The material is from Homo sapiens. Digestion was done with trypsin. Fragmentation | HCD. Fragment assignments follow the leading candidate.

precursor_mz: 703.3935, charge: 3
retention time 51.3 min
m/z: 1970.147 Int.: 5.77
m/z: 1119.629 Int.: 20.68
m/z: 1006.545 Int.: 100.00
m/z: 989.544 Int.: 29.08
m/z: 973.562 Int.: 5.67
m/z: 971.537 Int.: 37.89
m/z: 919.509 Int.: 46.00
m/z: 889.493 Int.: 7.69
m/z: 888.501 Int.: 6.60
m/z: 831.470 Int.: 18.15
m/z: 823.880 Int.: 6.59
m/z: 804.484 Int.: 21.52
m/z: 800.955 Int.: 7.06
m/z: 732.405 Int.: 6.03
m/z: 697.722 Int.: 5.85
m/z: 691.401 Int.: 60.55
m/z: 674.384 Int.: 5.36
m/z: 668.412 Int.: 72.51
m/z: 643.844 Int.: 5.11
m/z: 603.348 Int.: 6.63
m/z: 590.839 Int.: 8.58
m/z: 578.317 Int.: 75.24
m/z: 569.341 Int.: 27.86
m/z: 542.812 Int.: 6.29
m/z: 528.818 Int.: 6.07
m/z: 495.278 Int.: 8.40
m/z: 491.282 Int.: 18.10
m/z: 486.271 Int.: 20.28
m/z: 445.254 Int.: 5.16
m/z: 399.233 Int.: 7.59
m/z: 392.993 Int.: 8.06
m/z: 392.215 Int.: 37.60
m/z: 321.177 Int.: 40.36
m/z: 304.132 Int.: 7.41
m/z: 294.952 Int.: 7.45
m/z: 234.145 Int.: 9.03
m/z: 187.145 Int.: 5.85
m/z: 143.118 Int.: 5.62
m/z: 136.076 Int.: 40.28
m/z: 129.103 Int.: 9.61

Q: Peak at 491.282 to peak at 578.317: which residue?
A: That is a gap of 87.035, so it matches serine (S) (residue mass 87.032).

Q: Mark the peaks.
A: 1006.55 = y10; 578.32 = y6; 668.41 = b7; 691.40 = y7; 919.51 = y9; 321.18 = y3; 136.08 = imm. Y; 971.54 = b10-18; 392.22 = y4; 989.54 = b10; 569.34 = b6; 804.48 = y8; 1119.63 = y11; 486.27 = b10-18^2; 831.47 = b8; 491.28 = y5; 129.10 = y1-18; 234.15 = y2; 495.28 = b10^2; 399.23 = b4; 888.50 = b9; 542.81 = b11-18^2; 697.72 = prec-17^3; 643.84 = b13-18^2

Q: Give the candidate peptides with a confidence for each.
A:
1) NGKVVAVYGTLSDLLSVASSK (confident)

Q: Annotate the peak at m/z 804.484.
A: m/z 804.484 is labelled y8, which refers to the last 8 residues (LLSVASSK), charge 1+.

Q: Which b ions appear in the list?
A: b4, b6, b7, b8, b9 and b10.